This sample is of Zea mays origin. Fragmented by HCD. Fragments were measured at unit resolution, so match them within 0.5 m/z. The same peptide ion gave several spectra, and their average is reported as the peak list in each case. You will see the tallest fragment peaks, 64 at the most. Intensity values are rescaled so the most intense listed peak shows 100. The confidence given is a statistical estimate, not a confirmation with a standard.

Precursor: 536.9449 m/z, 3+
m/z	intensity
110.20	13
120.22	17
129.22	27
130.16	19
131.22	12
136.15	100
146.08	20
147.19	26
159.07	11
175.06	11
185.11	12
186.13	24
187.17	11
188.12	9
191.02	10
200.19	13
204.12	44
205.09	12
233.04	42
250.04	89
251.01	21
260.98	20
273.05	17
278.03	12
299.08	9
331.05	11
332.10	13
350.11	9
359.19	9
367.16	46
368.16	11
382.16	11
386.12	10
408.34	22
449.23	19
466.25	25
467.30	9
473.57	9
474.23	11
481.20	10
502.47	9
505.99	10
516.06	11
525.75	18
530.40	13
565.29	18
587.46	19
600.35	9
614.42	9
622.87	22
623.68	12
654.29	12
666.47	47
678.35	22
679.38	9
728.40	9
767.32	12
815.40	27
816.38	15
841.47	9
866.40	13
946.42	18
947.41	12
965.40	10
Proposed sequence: NYSANLMHLVVYGK
Assignment confidence: 0.99
Modified residues: none
Calculated mass: 1607.8130 Da
Share of listed intensity explained: 56%
Bonds covered: 12 of 13
Order taken from the database: N1-Y2
Explained peaks: y1+ (147.19) | y2+ (204.12) | y3+ (367.16) | y4+ (466.25) | y5+ (565.29) | y6+ (678.35) | y7+ (815.40) | y7++ (408.34) | y8+ (946.42) | y8++ (474.23) | y9++ (530.40) | y10++ (587.46) | y11++ (622.87) | y12++ (666.47) | b2+ (278.03) | y2-H2O+ (186.13) | y3-NH3+ (350.11) | y4-NH3+ (449.23) | a2+ (250.04) | imm. Y (136.15) | y3+ isotope (368.16) | y4+ isotope (467.30) | y6+ isotope (679.38) | y7+ isotope (816.38) | y8+ isotope (947.41)